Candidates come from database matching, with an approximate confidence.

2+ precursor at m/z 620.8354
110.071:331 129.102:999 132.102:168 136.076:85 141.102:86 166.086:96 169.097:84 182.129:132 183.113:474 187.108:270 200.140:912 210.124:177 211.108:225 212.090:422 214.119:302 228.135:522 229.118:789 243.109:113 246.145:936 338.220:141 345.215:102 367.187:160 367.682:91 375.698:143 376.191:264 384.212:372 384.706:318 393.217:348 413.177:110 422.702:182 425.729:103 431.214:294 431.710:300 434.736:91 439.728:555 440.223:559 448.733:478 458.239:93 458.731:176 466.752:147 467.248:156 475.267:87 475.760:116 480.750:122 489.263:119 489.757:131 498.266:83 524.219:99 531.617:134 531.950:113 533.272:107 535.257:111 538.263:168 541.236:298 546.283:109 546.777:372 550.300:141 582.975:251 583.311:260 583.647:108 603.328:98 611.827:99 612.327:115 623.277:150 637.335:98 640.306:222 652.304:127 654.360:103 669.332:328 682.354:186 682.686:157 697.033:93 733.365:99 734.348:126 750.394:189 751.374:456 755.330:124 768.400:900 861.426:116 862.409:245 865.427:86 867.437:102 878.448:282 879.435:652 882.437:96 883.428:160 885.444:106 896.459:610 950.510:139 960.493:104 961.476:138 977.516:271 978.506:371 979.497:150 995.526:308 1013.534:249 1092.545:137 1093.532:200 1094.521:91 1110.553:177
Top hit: QVKPNSNQVNL
Confidence: very high
PTMs: none
Precursor mass error: -0.7 ppm
Matched intensity: 56%
Bonds covered: 7 of 10
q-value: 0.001
Protein match: Glutamate--cysteine ligase regulatory subunit (GCLM, P48507)
Neutral mass: 1239.656 Da
Order not shown by the fragments: Q1-V2, P4-S6
Explained peaks: 132.102 is y1+ +L, 246.145 is y2+ +N, 345.215 is y3+ +V, 885.444 is y8+, 1013.534 is y9+ +K, 228.135 is b2+ +QV, 654.360 is b6+, 768.400 is b7+ +N, 384.706 is b7++, 896.459 is b8+ +Q, 448.733 is b8++, 995.526 is b9+ +V, 498.266 is b9++, 229.118 is y2-NH3+, 867.437 is y8-H2O+, 210.124 is b2-H2O+, 211.108 is b2-NH3+, 338.220 is b3-H2O+, 550.300 is b5-NH3+, 637.335 is b6-NH3+, 750.394 is b7-H2O+, 751.374 is b7-NH3+, 375.698 is b7-H2O++, 376.191 is b7-NH3++, 878.448 is b8-H2O+, 879.435 is b8-NH3+, 439.728 is b8-H2O++, 440.223 is b8-NH3++, 977.516 is b9-H2O+, 978.506 is b9-NH3+, 489.263 is b9-H2O++, 489.757 is b9-NH3++, 1092.545 is b10-NH3+, 546.283 is b10-H2O++, 546.777 is b10-NH3++, 200.140 is a2+, 611.827 is p-H2O++, 612.327 is p-NH3++, 214.119 is internal VN, 243.109 is internal NQ, 413.177 is internal PNSN, 541.236 is internal PNSNQ, 640.306 is internal PNSNQV

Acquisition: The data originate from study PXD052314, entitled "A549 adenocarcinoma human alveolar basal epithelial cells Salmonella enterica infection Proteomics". The study's record names Escherichia coli and Homo sapiens. Sample conditions: strain: A549; material: cells. The peptides went into the measurement without being digested by a protease. Which instrument and fragmentation? Orbitrap Exploris 480 and HCD.